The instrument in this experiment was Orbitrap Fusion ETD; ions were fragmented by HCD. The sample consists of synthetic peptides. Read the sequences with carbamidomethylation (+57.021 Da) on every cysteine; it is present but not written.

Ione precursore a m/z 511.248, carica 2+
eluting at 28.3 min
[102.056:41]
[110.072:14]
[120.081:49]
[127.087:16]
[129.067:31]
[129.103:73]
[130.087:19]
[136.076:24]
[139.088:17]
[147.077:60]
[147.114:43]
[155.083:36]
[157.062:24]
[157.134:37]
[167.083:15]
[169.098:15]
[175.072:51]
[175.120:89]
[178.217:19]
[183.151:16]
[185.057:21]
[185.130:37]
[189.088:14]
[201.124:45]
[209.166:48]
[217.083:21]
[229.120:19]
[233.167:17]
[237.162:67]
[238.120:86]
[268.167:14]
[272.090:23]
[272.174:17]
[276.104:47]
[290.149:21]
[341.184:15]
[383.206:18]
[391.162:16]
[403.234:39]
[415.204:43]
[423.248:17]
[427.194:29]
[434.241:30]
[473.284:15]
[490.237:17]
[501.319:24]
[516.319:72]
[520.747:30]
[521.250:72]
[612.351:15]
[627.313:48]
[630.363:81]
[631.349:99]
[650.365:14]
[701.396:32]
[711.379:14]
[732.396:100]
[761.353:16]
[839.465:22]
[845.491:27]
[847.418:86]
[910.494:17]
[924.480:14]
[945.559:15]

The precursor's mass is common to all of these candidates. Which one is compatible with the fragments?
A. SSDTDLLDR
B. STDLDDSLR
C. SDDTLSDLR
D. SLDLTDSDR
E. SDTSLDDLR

A = SSDTDLLDR. Totals of matched b and y ions: 8 for A, 2 for B, 2 for C, 3 for D and 3 for E.

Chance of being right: 0.99
Fragment matches: {"a2": 147.077, "b2-H2O": 157.062, "b2": 175.072, "y1": 175.120, "b3-H2O": 272.090, "y2": 290.149, "y3": 403.234, "y4": 516.319, "y5": 631.349, "y6": 732.396, "y7": 847.418}